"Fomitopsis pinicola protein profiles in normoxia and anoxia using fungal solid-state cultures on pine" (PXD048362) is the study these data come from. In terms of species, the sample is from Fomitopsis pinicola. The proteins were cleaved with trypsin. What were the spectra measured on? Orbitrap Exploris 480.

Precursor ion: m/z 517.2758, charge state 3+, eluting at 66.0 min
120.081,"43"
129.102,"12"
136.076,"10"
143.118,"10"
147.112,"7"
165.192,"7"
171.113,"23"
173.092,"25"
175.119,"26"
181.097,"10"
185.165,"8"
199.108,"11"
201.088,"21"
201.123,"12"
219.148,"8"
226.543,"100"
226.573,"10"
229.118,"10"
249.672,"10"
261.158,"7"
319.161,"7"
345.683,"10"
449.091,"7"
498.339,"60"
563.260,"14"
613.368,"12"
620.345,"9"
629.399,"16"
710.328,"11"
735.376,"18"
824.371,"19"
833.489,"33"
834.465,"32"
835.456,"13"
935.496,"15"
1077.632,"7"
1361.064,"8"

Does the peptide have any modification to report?
No modification to report.

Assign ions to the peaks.
175.119 → y1
498.339 → y4
249.672 → y4²⁺
613.368 → y5
563.260 → b5
710.328 → b6
824.371 → b7
120.081 → immonium F
136.076 → immonium Y

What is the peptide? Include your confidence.
GREGYFNIDPILR - 0.99

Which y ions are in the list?
y1, y4 and y5.

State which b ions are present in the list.
b5, b6 and b7.

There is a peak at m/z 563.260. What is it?
Ion: b5. m/z: 563.260. Corresponds to the first 5 residues (GREGY), charge 1+.

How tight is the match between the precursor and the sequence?
Calculation gives m/z 517.2756, hence an error of +0.4 ppm.